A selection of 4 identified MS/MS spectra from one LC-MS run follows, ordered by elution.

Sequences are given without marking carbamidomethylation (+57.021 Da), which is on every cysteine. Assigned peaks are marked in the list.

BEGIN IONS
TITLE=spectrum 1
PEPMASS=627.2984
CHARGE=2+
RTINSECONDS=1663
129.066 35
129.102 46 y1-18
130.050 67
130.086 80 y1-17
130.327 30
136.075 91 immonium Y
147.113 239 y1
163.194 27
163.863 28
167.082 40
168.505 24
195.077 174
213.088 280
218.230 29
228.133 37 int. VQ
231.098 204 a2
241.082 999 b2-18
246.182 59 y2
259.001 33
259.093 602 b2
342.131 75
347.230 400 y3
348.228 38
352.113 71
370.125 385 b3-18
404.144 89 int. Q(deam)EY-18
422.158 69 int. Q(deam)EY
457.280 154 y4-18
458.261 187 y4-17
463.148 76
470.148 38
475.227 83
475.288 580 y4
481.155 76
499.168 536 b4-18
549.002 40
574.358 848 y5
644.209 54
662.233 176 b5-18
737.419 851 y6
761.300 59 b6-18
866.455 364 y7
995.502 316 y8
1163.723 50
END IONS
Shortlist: {"EEQ(deam)EYVQTVK": "confident, 99%"}
Share of listed intensity explained: 84%
Organism: Homo sapiens
Neutral mass: 1252.582 Da
Residues whose order the peaks leave open: none

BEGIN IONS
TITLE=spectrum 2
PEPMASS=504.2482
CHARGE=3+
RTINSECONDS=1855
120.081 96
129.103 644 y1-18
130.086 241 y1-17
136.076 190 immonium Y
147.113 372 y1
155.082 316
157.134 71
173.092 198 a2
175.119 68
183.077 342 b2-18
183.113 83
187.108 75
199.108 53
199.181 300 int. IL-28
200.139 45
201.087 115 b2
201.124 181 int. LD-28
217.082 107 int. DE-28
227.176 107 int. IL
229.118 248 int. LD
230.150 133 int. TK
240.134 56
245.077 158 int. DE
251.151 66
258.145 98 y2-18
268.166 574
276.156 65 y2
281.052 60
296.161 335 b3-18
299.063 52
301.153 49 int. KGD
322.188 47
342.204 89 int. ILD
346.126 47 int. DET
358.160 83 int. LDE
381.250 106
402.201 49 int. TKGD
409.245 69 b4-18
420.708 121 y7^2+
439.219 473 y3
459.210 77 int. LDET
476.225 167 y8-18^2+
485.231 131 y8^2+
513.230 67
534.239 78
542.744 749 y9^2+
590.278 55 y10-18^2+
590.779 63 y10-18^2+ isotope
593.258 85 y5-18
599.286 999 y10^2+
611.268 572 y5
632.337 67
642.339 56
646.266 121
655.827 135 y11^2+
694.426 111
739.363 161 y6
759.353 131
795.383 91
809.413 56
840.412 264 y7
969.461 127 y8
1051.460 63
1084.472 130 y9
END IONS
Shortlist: {"Q(deam)AILDETKGDYEK": "confident, 99%"}
Share of listed intensity explained: 77%
Organism: Homo sapiens
Neutral mass: 1509.723 Da
Residues whose order the peaks leave open: Q1-A2, G9-D10

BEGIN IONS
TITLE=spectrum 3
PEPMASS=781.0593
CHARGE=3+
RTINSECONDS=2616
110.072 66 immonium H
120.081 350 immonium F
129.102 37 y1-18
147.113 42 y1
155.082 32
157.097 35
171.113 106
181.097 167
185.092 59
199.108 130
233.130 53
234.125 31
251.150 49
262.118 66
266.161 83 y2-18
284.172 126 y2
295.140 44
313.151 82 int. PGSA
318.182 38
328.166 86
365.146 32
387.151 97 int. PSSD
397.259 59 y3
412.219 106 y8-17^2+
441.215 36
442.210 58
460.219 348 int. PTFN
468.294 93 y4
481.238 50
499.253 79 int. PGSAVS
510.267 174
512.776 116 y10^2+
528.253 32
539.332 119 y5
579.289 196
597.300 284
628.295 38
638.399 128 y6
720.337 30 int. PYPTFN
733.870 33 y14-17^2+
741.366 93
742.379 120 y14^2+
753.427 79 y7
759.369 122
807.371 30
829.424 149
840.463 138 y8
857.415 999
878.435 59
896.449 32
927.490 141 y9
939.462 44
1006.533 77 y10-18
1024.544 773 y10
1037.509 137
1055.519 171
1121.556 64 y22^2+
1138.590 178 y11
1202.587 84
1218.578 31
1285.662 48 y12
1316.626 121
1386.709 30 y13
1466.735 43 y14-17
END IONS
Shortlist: {"(ac)-GPGSAVSPYPTFNPSSDVAALHK": "fairly confident, 90%"}
Share of listed intensity explained: 49%
Organism: Homo sapiens
Neutral mass: 2340.156 Da
Residues whose order the peaks leave open: P2-Y9

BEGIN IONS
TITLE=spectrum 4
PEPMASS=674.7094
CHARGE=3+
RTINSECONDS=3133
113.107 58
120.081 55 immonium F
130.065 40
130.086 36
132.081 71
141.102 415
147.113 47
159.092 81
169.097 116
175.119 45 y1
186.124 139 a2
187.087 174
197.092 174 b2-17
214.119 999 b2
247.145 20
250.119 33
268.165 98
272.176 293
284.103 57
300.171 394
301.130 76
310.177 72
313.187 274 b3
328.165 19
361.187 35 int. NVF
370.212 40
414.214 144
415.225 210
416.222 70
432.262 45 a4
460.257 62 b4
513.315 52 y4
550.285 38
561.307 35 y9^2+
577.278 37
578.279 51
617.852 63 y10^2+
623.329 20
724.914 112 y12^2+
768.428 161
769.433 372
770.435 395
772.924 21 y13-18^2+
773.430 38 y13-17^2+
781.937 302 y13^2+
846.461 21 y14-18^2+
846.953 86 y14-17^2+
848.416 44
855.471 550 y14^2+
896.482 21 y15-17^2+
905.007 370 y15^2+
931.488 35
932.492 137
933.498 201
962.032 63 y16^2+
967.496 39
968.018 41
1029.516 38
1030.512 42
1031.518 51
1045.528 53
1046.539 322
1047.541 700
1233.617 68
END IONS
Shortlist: {"VNVFNTILTTRSYPQLR": "confident, 99%"}
Share of listed intensity explained: 40%
Organism: Homo sapiens
Neutral mass: 2021.106 Da
Residues whose order the peaks leave open: T6-I7, T9-Y13, P14-L16

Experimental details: Organism: Homo sapiens. Peptide fragmentation: HCD.